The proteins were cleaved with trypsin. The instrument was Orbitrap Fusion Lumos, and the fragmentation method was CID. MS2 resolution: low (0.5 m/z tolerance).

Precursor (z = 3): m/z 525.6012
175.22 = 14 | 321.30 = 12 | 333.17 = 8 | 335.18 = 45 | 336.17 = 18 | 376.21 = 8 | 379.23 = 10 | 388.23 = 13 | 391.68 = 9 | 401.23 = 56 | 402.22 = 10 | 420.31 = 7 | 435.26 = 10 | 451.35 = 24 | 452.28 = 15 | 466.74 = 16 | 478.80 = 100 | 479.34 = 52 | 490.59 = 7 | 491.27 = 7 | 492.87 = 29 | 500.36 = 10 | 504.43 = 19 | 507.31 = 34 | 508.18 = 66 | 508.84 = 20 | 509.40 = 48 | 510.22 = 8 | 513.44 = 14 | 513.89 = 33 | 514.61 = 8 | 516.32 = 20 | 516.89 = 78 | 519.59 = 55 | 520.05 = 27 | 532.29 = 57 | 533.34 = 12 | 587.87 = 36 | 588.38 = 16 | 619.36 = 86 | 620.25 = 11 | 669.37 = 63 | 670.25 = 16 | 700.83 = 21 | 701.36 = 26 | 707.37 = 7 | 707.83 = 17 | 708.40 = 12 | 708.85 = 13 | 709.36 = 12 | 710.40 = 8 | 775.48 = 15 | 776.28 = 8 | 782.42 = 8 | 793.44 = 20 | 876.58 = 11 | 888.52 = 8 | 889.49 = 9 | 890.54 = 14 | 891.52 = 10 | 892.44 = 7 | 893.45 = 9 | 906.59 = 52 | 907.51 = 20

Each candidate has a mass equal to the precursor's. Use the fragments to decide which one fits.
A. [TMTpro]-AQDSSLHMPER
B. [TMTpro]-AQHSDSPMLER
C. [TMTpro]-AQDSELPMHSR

Answer: A ([TMTpro]-AQDSSLHMPER).

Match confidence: 99%
Fragment assignments: 175.22 y1, 335.18 y5++, 376.21 b1, 388.23 b5-H2O++, 391.68 y6++, 401.23 y3, 402.22 y3 isotope, 435.26 y7++, 478.80 y8++, 504.43 b2, 513.44 b7-H2O++, 519.59 p-H2O+++, 532.29 y4, 533.34 y4 isotope, 587.87 b8++, 619.36 b3, 620.25 b3 isotope, 669.37 y5, 670.25 y5 isotope, 700.83 b10++, 782.42 y6, 793.44 b5, 888.52 b6-H2O, 906.59 b6, 907.51 b6 isotope